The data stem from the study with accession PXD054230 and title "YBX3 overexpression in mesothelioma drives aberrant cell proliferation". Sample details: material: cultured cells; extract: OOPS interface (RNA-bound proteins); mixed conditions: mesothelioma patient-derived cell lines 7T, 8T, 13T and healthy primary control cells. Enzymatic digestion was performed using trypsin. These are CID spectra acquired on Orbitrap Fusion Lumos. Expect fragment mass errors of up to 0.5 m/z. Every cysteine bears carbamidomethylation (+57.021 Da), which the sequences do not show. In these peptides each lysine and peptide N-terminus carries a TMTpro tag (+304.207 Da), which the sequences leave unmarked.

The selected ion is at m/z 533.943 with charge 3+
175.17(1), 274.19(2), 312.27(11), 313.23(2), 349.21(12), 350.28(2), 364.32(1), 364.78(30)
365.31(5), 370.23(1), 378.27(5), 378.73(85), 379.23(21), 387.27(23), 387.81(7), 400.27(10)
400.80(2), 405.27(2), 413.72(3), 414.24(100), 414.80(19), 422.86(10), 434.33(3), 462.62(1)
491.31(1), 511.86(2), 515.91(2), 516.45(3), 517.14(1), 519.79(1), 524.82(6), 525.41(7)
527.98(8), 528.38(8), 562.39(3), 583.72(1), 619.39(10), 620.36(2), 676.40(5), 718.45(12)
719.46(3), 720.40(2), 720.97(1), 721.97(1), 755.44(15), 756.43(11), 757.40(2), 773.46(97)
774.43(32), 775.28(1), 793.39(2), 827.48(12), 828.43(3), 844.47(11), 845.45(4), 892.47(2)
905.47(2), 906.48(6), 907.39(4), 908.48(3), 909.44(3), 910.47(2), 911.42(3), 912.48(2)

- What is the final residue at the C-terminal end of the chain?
  R, arginine.

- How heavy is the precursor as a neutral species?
  The value is 1598.807 Da, the product of (m/z − 1.00728) and 3.

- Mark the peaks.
  676.40 [y7], 773.46 [y8], 387.27 [y8++], 844.47 [y9], 422.86 [y9++], 434.33 [b1], 378.73 [b4++], 827.48 [b5], 414.24 [b5++], 755.44 [y8-H2O], 906.48 [b6-H2O], 619.39 [y6 or b3], 528.38 [precursor-H2O+++], 774.43 [y8 iso1], 828.43 [b5 iso1], 845.45 [y9 iso1], 907.39 [b6-H2O iso1]

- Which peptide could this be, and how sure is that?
  EQGHAPGGTSQAR - firm

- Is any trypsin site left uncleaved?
  Missed cleavages: none.

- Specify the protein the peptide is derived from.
  Insulin-like growth factor 2 mRNA-binding protein 2 (IGF2BP2, Q9Y6M1), residues 178 to 190.

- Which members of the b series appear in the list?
  b1, b4 and b5.

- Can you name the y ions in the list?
  y7, y8 and y9.